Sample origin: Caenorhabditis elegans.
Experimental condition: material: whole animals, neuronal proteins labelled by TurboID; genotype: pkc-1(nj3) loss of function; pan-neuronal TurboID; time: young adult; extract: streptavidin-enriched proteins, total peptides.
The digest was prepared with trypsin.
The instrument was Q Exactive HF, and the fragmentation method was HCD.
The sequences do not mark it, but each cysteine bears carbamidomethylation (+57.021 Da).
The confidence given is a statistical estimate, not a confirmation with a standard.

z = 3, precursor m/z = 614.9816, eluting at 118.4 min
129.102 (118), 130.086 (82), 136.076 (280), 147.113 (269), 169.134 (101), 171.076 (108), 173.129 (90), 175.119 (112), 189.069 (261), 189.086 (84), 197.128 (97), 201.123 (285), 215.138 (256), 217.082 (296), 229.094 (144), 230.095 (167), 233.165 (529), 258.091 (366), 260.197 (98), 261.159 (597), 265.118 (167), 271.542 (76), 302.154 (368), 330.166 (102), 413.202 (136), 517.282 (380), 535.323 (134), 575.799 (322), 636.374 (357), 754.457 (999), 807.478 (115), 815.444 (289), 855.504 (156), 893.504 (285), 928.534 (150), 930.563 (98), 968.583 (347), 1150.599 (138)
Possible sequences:
  TDITYVPCSGLTGAFIK, high, 99%
Mods: only the fixed ones
Monoisotopic mass: 1841.9233 Da
Mass error: -0.2 ppm
Intensity explained: 30%
Source protein: Tr-type G domain-containing protein (erfa-3, O45622)
Position in protein: 289-305
Taxon: Caenorhabditis elegans
Precursor neutral mass: 1841.923 Da
Residues the ladder does not order: T1-D2, T4-V6, P7-C8, S9-L11, G13-F15
Annotated peaks:
mz,ion
129.10,y1-H2O
130.09,y1-NH3
136.08,Y immonium
147.11,y1
189.09,a2
217.08,b2
260.20,y2
330.17,b3
413.20,b4-H2O
535.32,y5
575.80,y11^2
636.37,y6
893.50,y9
1150.60,y11